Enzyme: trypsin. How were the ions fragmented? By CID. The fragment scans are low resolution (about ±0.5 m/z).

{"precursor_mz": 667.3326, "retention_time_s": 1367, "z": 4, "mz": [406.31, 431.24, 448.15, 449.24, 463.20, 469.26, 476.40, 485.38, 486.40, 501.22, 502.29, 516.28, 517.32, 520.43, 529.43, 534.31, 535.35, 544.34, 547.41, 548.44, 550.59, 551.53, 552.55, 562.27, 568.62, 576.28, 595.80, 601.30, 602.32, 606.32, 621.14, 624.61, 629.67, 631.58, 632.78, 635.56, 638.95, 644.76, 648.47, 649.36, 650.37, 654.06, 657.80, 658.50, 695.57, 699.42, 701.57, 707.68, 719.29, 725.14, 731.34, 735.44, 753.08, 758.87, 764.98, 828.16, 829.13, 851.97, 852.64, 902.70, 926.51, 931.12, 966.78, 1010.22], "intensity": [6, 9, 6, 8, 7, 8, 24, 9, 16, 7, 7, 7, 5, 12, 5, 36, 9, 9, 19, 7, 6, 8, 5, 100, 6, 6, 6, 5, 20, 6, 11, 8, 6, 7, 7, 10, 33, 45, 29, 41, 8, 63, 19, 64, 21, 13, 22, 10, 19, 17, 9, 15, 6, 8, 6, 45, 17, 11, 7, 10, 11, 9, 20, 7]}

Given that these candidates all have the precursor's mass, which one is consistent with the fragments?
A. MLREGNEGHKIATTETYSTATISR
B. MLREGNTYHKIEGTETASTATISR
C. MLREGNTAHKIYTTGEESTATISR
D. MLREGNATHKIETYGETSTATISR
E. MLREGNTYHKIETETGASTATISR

Answer E: MLREGNTYHKIETETGASTATISR.

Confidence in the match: very strong
Peak annotations:
- y4, 476.40
- y5-18, 529.43
- y5, 547.41
- y5 iso1, 548.44
- b17^3+, 644.76
- y6, 648.47
- b6 or b19-18^3+, 701.57
- y14^2+, 719.29
- y7, 735.44
- b15^2+, 902.70
- b16^2+, 931.12
- b17^2+, 966.78
- b18^2+, 1010.22